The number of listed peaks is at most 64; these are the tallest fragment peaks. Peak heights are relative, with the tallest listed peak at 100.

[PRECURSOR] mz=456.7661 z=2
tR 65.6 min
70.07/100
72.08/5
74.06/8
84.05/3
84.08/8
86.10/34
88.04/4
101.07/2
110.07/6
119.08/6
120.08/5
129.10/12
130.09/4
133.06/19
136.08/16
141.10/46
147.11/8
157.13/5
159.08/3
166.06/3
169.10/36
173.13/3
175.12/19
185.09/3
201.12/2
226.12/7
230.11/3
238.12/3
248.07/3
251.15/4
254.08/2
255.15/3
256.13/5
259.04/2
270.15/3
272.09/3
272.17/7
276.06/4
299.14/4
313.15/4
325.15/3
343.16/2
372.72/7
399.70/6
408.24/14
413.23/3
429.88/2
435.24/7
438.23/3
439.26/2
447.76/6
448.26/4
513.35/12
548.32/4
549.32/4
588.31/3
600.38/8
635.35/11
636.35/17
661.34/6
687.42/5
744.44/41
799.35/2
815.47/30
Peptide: PAGSSPLKR
P(correct): 99%
Formula: C39H69N13O12
Intensity explained: 61%
Cleavages seen: 6 of 8
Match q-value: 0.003
Species: Saccharomyces cerevisiae
Neutral mass: 911.518 Da
Assignments: 70.07 [imm P], 84.08 [imm K-NH3], 86.10 [imm L/I], 141.10 [a2], 169.10 [b2], 175.12 [y1], 185.09 [internal SP], 226.12 [b3], 313.15 [b4], 372.72 [y7²⁺], 408.24 [y8²⁺], 447.76 [precursor-H2O²⁺], 513.35 [y4], 600.38 [y5], 687.42 [y6], 744.44 [y7], 815.47 [y8]

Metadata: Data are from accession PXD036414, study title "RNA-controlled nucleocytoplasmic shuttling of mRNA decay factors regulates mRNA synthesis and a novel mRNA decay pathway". Taxon: Saccharomyces cerevisiae. The study asks how nucleocytoplasmic shuttling of the yeast mRNA decay factor Xrn1, imported by the karyopherin Kap120 through two nuclear localization sequences, controls mRNA synthesis and decay. Proteomics runs profile the interactome of FLAG-tagged Xrn1 purified from yeast. Recorded for this sample: treatment: anti-FLAG pull-down (bait Xrn1-FLAG); extract: SDS-PAGE in-gel tryptic digest. Protein digestion was performed with trypsin. MS instrument: Q Exactive | fragmentation: HCD.